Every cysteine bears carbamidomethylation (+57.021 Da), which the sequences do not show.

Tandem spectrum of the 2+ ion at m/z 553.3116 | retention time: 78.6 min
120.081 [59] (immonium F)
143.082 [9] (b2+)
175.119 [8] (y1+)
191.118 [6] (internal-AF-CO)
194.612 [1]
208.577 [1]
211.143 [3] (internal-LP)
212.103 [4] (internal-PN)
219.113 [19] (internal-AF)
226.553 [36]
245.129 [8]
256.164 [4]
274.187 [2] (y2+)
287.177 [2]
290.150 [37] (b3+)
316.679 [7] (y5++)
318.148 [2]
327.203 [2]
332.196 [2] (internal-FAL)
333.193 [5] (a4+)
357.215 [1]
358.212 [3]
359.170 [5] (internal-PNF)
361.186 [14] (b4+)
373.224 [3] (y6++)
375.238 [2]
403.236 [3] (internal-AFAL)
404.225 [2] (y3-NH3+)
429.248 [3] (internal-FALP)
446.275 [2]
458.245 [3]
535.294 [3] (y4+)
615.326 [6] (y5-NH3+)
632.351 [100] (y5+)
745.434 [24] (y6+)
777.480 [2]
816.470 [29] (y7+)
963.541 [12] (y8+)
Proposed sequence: AAFALPNFVR
Certainty: 99%
Monoisotopic mass: 1104.6080 Da | Mass error: +0.6 ppm | Share of listed intensity explained: 84% | Backbone bonds with an ion: 7 of 9 | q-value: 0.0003 | Precursor neutral mass: 1104.609 Da | Order not shown by the fragments: N7-F8

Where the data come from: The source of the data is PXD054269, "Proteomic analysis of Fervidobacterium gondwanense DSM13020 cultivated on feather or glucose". This sample is of Fervidobacterium gondwanense DSM 13020 origin. Experimental condition: strain: DSM 13020; genome: CP126501. Peptides were generated by digestion with trypsin. Recorded on Orbitrap Exploris 480.